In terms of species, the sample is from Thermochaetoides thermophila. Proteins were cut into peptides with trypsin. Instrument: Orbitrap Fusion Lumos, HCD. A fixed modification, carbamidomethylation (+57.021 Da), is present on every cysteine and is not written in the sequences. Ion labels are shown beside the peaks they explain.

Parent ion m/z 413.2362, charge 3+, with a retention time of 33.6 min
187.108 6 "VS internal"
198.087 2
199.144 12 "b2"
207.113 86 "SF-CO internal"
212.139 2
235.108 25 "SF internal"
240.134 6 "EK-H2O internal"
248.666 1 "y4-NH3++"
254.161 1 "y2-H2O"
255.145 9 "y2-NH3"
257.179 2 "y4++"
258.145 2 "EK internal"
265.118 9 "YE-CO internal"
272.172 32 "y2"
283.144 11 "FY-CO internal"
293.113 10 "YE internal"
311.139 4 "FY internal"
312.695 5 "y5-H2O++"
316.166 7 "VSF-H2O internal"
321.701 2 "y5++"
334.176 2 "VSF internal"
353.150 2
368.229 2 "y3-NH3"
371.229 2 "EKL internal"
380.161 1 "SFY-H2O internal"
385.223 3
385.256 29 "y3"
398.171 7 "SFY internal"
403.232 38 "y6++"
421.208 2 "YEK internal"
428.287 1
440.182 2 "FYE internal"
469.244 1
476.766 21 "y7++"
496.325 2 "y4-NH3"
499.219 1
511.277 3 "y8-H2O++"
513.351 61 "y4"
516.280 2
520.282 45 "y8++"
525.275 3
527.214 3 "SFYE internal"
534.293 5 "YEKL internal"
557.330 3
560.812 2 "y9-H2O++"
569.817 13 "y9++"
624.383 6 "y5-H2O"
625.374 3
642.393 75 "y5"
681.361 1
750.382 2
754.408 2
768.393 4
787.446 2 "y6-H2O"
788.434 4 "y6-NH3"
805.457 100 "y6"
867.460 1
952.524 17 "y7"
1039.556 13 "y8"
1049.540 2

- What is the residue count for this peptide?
  Residue count: 10.

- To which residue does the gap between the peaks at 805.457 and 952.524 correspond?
  The gap equals 147.067 and corresponds to phenylalanine (F), which has a residue mass of 147.068.

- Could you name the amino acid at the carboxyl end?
  Arginine [R].

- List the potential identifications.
  VVSFYEKLPR
Confidence in the match: 99%